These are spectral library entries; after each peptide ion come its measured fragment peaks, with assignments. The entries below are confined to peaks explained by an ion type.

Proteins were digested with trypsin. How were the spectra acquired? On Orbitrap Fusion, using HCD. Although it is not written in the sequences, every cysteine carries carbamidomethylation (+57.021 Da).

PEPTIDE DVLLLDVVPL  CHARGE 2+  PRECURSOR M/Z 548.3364
187.1078 165 a2
215.1029 125 b2
227.1760 25 int. LL
229.1549 999 y2
314.1715 34 int. DVV
328.1871 205 b3
328.2233 24 y3
342.2026 39 int. LLD
413.2741 25 a4
427.2556 49 int. LDVV
441.2712 155 b4
455.2874 50 int. LLLD
554.3550 66 b5
669.3818 74 b6
768.4505 58 b7
Posterior probability: 0.99

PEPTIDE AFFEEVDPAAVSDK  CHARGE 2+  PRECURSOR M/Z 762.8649
129.1024 663 y1-H2O
130.0864 370 y1-NH3
147.1128 702 y1
191.1179 738 a2
219.1130 481 b2
262.1400 359 y2
349.1721 371 y3
406.1616 265 int. FEE
687.3679 999 y7
802.3952 550 y8
901.4641 467 y9
1030.5070 467 y10
1159.5483 273 y11
Posterior probability: 0.99

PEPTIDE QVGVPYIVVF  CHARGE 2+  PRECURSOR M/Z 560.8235
120.0809 436 imm. F
166.0864 436 y1
171.1494 152 int. VV-CO
199.1443 132 int. VV
200.1394 66 a2
228.1345 91 b2
233.1287 111 int. PY-CO
261.1237 201 int. PY
265.1550 606 y2
285.1561 89 b3
356.2297 70 a4
366.2142 122 b4-H2O
367.1979 91 b4-NH3
374.2079 366 int. PYI
384.2246 329 b4
473.2764 269 int. VPYI
572.3445 70 int. PYIVV
626.3301 97 b6-H2O
627.3176 87 b6-NH3
644.3404 536 b6
729.4303 124 a7
739.4138 199 b7-H2O
740.4051 134 b7-NH3
757.4238 999 b7
828.4973 70 a8
838.4812 112 b8-H2O
856.4916 331 b8
Posterior probability: 0.99

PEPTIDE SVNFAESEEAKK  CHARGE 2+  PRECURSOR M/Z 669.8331
120.0798 133 imm. F
129.1013 626 y1-H2O
130.0855 193 y1-NH3
147.1116 389 y1
159.1117 999 a2
169.0960 106 b2-H2O
187.1062 450 b2
200.1376 123 int. AK
234.1219 346 int. NF-CO
262.1169 155 int. NF
301.1487 536 b3
346.2427 106 y3
691.3577 226 y6
820.3991 176 y7
891.4367 414 y8
1152.5455 176 y10
Posterior probability: 0.99